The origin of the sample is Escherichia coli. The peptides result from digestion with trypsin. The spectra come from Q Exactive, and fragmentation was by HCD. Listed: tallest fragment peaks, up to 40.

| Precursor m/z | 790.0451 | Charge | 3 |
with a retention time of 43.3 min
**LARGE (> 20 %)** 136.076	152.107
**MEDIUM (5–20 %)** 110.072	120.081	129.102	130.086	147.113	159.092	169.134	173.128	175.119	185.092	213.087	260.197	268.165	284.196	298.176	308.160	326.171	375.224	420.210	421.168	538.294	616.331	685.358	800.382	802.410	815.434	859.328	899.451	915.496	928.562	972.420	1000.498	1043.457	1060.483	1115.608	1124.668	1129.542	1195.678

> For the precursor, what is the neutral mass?
2367.113 Da, which is the difference m/z − 1.00728 multiplied by 3.

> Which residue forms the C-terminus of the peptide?
Lysine [K].

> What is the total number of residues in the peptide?
Residue count: 18.

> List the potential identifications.
* YEEHWNLAK[+68.0262]ETVDFYDLK 99%

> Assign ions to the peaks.
147.113 → y1
260.197 → y2
375.224 → y3
685.358 → y5
800.382 → y6
899.451 → y7
1000.498 → y8
1129.542 → y9
972.420 → b7
1043.457 → b8
129.102 → y1-H2O
130.086 → y1-NH3
421.168 → b6-H2O 2+
110.072 → Imm-H
120.081 → Imm-F
136.076 → Imm-Y
159.092 → Imm-W

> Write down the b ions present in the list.
b7 and b8.

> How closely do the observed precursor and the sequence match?
m/z (calc) = 790.0426; error = +3.2 ppm.

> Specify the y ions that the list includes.
y1, y2, y3, y5, y6, y7, y8 and y9.

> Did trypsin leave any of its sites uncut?
None present.